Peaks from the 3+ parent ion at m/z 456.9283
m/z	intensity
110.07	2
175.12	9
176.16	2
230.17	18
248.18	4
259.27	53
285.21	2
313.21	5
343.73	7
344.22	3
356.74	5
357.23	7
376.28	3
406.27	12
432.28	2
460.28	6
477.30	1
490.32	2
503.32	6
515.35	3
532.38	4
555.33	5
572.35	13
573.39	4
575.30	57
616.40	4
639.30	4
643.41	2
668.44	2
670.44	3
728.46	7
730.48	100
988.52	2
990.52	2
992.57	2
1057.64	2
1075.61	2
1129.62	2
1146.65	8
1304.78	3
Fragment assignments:
* 175.12 = y1
* 532.38 = y2
* 730.48 = y4
* 992.57 = y6
* 639.30 = b3
* 515.35 = y2-NH3
* 616.40 = y3-NH3
* 356.74 = y4-H2O 2+
* 357.23 = y4-NH3 2+
* 460.28 = b2-CH4SO
* 575.30 = b3-CH4SO
* 230.17 = intact tag
Putative peptide: (tmt)-M(ox)FDPTK(tmt)R
Chance of being right: 95%
Chemical formula: C55[13C]8H103N13[15N]2O16S; Cleavages seen: 4 of 6; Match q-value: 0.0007; Protein's organism: Bacillus subtilis; Observed mass: 1367.763 Da; Order not shown by the fragments: F2-D3, P4-T5

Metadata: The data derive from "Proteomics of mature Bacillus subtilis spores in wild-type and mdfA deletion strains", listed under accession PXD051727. Sample: Bacillus subtilis PY79. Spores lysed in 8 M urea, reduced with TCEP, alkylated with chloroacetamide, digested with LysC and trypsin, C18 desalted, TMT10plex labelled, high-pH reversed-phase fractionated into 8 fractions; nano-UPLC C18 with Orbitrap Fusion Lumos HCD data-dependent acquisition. The sample: strain: PY79; material: mature spores; extract: high pH reversed-phase peptide fraction; fraction: 6. The proteins were cleaved with trypsin.